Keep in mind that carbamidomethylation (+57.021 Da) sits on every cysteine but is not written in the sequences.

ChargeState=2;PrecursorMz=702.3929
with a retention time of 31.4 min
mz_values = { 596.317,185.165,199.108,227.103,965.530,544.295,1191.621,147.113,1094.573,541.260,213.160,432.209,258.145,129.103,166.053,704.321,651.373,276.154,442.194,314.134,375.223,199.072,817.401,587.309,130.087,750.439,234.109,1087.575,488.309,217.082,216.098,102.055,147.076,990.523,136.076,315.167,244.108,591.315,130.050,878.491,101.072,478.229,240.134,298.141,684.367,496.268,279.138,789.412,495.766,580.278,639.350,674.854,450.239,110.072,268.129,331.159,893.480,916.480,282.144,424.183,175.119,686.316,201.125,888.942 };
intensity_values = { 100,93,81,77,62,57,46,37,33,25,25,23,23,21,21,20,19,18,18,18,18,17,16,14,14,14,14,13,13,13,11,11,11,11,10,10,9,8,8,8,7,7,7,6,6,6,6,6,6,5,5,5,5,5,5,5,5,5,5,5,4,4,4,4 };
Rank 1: IVPESQVYIVEK, confident
Elemental formula: C65H106N14O20
Bond coverage: 10 of 11
Residues the ladder does not order: I1-V2
Interpreted peaks: imm. Q at 101.07, imm. E at 102.06, y1-H2O at 129.10, y1-NH3 at 130.09, imm. Y at 136.08, y1 at 147.11, a2 at 185.17, int ES-H2O at 199.07, int PE-CO at 199.11, b2 at 213.16, int SQ at 216.10, int ES at 217.08, int PE at 227.10, y2-H2O at 258.15, y2 at 276.15, int PES at 314.13, int SQV at 315.17, y3 at 375.22, int PESQ at 442.19, int SQVY at 478.23, y4 at 488.31, int PESQV at 541.26, y10-H2O^2 at 587.31, y10^2 at 596.32, y5 at 651.37, int PESQVY at 704.32, y6 at 750.44, y7 at 878.49, b8 at 916.48, y8 at 965.53, y9 at 1094.57, y10 at 1191.62

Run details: Proteins were proteolysed with trypsin. Which instrument and fragmentation? Q Exactive HF and HCD.